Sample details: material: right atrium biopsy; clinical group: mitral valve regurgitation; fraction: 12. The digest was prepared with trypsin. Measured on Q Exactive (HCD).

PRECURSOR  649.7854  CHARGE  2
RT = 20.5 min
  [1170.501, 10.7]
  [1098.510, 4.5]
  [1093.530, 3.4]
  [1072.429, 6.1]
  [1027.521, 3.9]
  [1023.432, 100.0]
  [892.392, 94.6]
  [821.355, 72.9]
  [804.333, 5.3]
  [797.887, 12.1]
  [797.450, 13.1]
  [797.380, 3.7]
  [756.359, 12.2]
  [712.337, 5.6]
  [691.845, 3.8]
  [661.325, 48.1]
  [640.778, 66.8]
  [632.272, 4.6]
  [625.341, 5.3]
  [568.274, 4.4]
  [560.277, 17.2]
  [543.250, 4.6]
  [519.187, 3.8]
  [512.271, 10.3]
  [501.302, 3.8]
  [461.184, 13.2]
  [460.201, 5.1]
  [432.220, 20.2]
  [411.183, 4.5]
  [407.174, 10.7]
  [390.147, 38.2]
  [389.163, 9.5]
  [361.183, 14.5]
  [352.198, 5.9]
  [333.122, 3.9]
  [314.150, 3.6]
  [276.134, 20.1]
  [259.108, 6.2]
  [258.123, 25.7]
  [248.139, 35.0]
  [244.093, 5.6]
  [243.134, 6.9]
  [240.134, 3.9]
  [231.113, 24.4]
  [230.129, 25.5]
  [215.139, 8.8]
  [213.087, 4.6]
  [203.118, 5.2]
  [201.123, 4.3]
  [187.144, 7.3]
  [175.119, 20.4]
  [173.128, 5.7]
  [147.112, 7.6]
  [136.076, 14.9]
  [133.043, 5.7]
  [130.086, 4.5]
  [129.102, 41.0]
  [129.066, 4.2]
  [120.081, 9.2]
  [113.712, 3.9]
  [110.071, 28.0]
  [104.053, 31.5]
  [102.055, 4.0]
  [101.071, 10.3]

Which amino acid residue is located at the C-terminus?
Arginine, symbol R.

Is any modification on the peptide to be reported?
The answer is yes: carbamidomethylation on C5.

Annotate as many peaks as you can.
101.071 [a1], 102.055 [imm(E)], 104.053 [imm(M)], 120.081 [imm(F)], 129.066 [int AG], 133.043 [imm(C(cam))], 175.119 [y1], 248.139 [a2], 258.123 [b2-H2O], 259.108 [b2-NH3], 276.134 [b2], 333.122 [int AC[+57.0215]T], 361.183 [y3], 389.163 [b3-H2O], 390.147 [b3-NH3], 407.174 [b3], 411.183 [y7^2], 432.220 [y4], 460.201 [b4-H2O], 461.184 [b4-NH3], 543.250 [y5-NH3], 560.277 [y5], 640.778 [precursor-H2O^2], 661.325 [y6], 804.333 [y7-NH3], 821.355 [y7], 892.392 [y8], 1023.432 [y9], 1170.501 [y10]

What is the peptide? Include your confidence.
* QFMAC[+57.0215]TQAGER (0.99)

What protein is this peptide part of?
DCN1-like protein 2 (DCUN1D2, Q6PH85), residues 14 to 24.

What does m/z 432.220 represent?
Peak m/z 432.220 -> y4: the last 4 residues (AGER), charge 1+.